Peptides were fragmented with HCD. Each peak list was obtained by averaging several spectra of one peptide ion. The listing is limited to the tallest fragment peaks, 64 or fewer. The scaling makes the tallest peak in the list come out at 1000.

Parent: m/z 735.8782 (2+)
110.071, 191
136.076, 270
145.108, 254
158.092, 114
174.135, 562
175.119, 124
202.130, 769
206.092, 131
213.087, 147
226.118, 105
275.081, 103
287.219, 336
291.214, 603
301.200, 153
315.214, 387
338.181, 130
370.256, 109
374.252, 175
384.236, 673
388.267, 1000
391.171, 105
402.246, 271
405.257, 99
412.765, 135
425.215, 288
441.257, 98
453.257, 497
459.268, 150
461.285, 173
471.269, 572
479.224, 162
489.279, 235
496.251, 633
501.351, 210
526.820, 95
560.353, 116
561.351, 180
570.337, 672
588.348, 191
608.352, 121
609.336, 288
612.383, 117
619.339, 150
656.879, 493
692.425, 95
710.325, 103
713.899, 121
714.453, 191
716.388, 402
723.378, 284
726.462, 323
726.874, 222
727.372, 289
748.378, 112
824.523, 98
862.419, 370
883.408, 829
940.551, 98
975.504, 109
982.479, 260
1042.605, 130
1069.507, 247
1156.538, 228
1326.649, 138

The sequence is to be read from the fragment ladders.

With a charge of 2+, the precursor at m/z 735.8782 amounts to 1469.742 Da as a neutral molecule.

y series, read from the C-terminus, starting from water plus a proton (19.018):
y1 175.119: +156.101 = R
y2 338.181: +163.062 = Y
y3 425.215: +87.034 = S
y4 496.251: +71.036 = A
y5 609.336: +113.085 = L/I
y6 723.378: +114.042 = N
y? 883.408: +160.030 = a gap (could be C + G, in either order)
y? 982.479: +99.071 = V
y? 1069.507: +87.028 = S
y? 1156.538: +87.031 = S
Last y ion to whole peptide (MH+): 314.21 = a gap (could be A + V, or G + L/I, after taking off the terminal +144.10, in either order)

b series, read from the N-terminus, beginning at a proton (1.007):
b1 202.130: +201.123 = G with the terminal +144.10
b2 315.214: +113.084 = L/I
b3 402.246: +87.032 = S
b4 489.279: +87.033 = S
b5 588.348: +99.069 = V
b? 748.378: +160.030 = a gap (could be C + G, in either order)
b? 862.419: +114.041 = N
b? 975.504: +113.085 = L/I

These steps get as far as [+144.1021]-GLSSV<160.030>NLASYR, leaving the gaps open. Each L may be isoleucine.

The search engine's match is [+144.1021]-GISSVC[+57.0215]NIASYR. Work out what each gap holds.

- C[+57.0215]: calculated 160.031, observed 160.030
The peptide's calculated mass is 1469.742 Da.

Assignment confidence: 99%
Explained peaks: y7 883.408, b1 202.130, b3-H2O 384.236, b5-H2O 570.337, y4 496.251, b4-H2O 471.269, a1 174.135, b2 315.214, b7 862.419, a2 287.219, precursor-H2O^2+ isotope 727.372, y3 425.215, y5 609.336, y6 723.378, b3 402.246, imm(Y) 136.076, y8 982.479, whole tag 145.108, y9 1069.507, b4 489.279, y10 1156.538, precursor-H2O^2+ 726.874, b5 588.348, a3 374.252, a4 461.285, y4-NH3 479.224, y2 338.181, y1 175.119, a5 560.353, y1-NH3 158.092, b6 748.378, b8 975.504, C[+57.0215]N internal 275.081